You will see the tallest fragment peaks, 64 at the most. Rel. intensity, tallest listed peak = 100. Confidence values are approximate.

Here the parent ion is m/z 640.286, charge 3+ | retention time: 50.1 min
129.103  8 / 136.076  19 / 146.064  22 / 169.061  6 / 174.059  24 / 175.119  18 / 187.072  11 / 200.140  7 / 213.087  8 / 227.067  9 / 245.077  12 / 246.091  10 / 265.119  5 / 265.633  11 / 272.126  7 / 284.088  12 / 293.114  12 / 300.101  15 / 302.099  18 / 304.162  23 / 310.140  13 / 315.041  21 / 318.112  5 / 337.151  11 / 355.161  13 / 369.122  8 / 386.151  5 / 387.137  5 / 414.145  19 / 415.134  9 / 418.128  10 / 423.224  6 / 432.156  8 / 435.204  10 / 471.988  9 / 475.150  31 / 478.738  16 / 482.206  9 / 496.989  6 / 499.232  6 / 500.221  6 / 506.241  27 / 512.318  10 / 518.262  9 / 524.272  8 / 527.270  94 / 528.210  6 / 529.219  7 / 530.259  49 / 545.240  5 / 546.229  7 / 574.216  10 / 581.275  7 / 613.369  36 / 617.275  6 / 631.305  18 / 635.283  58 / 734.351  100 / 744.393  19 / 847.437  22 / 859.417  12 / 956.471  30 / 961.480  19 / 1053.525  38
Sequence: [+42.0106]-MEDGVYEPPDLTPEER
Assignment confidence: firm, 99%
Next best: none found
Molecular formula: C82H123N19O32S
Share of listed intensity explained: 52%
Bonds covered: 12 of 15
Source protein: Cytohesin-2 (CYTH2, Q99418)
Organism: Homo sapiens
Order taken from the database: E2-D3, Y6-E7, P13-E14
Annotation: imm Y 136.076, a1 146.064, b1 174.059, y1 175.119, int(PD) 213.087, int(ED-H2O) 227.067, int(ED) 245.077, int(YE-CO) 265.119, y4²⁺ 265.633, int(DGV) 272.126, int(EDG-H2O) 284.088, int(YE) 293.114, int(EDG) 302.099, y2 304.162, int(PPD) 310.140, b3 418.128, int(PPDL) 423.224, b4 475.150, y8²⁺ 478.738, y9-H2O²⁺ 518.262, int(PPDLT) 524.272, y9²⁺ 527.270, y4 530.259, b5 574.216, y5 631.305, y6 744.393, y7 859.417, y8 956.471, y9 1053.525

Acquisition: The analysed material came from Homo sapiens. Digestion was done with trypsin. Fragmentation used: HCD.